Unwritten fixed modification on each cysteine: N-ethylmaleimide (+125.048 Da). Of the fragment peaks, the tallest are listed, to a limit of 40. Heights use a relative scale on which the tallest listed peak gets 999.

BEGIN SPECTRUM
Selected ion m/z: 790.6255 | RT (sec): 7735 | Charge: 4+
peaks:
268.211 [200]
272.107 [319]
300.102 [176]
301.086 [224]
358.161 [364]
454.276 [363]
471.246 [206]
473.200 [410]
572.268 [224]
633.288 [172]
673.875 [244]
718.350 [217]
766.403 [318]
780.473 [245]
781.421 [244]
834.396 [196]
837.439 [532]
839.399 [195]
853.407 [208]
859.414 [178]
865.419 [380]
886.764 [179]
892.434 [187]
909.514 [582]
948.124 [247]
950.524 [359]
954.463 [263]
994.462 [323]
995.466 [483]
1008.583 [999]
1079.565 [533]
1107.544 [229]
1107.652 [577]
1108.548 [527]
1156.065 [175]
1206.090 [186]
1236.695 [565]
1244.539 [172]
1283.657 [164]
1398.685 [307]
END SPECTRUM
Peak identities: no assignments
Proposed peptide: no reliable match
Neutral mass: 3158.473 Da

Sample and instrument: Source species: Drosophila melanogaster. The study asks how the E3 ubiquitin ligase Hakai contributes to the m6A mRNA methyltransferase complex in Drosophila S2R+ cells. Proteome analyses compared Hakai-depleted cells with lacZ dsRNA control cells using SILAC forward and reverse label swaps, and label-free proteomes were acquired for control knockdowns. Sample conditions: strain: S2R+; material: cells; silac mix: Hakai knockdown (heavy) vs lacZ control knockdown (light), forward. Digestion was done with trypsin. Spectra from Q Exactive Plus, fragmentation method HCD.